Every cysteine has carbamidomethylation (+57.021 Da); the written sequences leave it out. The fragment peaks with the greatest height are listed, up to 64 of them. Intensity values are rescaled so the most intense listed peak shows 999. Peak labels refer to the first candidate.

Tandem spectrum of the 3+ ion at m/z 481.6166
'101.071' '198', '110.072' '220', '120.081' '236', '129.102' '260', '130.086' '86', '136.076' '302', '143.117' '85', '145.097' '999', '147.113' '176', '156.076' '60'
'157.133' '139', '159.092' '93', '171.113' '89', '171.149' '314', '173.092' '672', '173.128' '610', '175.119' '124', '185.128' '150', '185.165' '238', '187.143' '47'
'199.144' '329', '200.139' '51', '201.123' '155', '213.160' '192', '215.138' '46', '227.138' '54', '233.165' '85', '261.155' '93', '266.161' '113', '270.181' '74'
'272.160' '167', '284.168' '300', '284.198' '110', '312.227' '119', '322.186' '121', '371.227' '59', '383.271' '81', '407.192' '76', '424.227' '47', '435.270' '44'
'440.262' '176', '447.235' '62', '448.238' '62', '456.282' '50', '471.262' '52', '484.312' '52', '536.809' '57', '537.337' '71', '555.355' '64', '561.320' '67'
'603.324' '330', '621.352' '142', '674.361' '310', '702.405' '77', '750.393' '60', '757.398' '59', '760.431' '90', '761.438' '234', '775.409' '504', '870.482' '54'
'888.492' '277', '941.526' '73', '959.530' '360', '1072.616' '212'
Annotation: 147.113 (y1 +K), 284.168 (y2 +H), 440.262 (y4 +GV), 603.324 (y5 +Y), 674.361 (y6 +A), 775.409 (y7 +T), 888.492 (y8 +L), 959.530 (y9 +A), 1072.616 (y10 +L), 536.809 (y10^2), 173.092 (b2 +TA), 272.160 (b3 +V), 371.227 (b4 +V), 484.312 (b5 +L), 555.355 (b6 +A), 129.102 (y1-H2O), 130.086 (y1-NH3), 266.161 (y2-H2O), 757.398 (y7-H2O), 870.482 (y8-H2O), 941.526 (y9-H2O), 471.262 (y9-H2O^2), 537.337 (b6-H2O), 145.097 (a2), 143.117 (int. AV-CO), 157.133 (int. LA-CO), 171.113 (int. AV), 171.149 (int. VV-CO), 185.128 (int. LA), 185.165 (int. VL-CO), 187.143 (int. LT-CO), 199.144 (int. VV), 213.160 (int. VL), 215.138 (int. LT), 270.181 (int. AVV), 284.198 (int. VLA), 312.227 (int. VVL), 110.072 (H immonium), 136.076 (Y immonium)
Candidates, best first:
1. TAVVLALTAYGVHK (very strong)
Error: -0.9 ppm | Cleavages seen: 11 of 13 | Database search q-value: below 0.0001 | From protein: ATP-binding cassette sub-family D member 1 (Abcd1, P48410) | Protein positions: 18-31 | Residues whose order the peaks leave open: T1-A2, G11-V12

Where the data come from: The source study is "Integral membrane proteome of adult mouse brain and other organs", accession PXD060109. The biological material was derived from Mus musculus. Sample details: genotype: wild type; material: spleen; extract: integral membrane fraction (carbonate-extracted); time: adult. Proteolytic enzyme: trypsin.